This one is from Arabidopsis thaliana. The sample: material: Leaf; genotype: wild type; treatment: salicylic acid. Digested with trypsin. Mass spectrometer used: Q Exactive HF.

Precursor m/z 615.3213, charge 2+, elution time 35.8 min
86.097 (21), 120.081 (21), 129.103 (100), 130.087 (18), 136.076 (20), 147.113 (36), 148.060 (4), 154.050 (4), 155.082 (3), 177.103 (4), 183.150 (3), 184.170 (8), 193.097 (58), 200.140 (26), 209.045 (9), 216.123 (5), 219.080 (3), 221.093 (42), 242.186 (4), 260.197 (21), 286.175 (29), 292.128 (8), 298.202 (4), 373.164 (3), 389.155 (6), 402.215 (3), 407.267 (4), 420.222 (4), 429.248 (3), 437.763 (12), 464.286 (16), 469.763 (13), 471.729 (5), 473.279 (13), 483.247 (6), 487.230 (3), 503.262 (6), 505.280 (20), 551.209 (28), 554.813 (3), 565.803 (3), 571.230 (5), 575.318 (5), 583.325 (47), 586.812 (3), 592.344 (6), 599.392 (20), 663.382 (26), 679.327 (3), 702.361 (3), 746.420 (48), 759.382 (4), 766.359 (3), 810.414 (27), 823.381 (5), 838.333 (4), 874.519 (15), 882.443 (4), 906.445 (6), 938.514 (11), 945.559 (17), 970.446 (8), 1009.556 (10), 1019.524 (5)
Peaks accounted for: 86.097 -> immonium L/I; 120.081 -> immonium F; 129.103 -> y(1)-H2O; 130.087 -> y(1)-NH3; 136.076 -> immonium Y; 147.113 -> y(1); 193.097 -> a(2); 200.140 -> int. AK; 219.080 -> int. M(ox)A; 221.093 -> b(2); 242.186 -> y(2)-H2O; 260.197 -> y(2); 292.128 -> b(3); 402.215 -> b(4)-H2O; 407.267 -> y(3); 420.222 -> b(4); 437.763 -> y(8)-CH4SO++; 464.286 -> y(4); 469.763 -> y(8)++; 473.279 -> y(9)-CH4SO++; 503.262 -> b(5)-CH4SO; 505.280 -> y(9)++; 554.813 -> y(10)-CH4SO++; 575.318 -> y(5)-NH3; 583.325 -> precursor-CH4SO++; 586.812 -> y(10)++; 592.344 -> y(5); 663.382 -> y(6); 702.361 -> b(7)-CH4SO; 746.420 -> y(7)-CH4SO; 759.382 -> b(8)-CH4SO; 766.359 -> b(7); 810.414 -> y(7); 823.381 -> b(8); 874.519 -> y(8)-CH4SO; 906.445 -> b(9)-CH4SO; 938.514 -> y(8); 945.559 -> y(9)-CH4SO; 970.446 -> b(9); 1009.556 -> y(9)
Interpretation: GYAKM(ox)AQGFLK
Reliability: high, 99%
Modifications: oxidation on M5
Molecular formula: C56H88N14O15S
Monoisotopic mass: 1228.6274 Da
Precursor mass error: +0.5 ppm
Backbone bonds with an ion: 10 of 10
Precursor neutral mass: 1228.628 Da
Residues the ladder does not order: none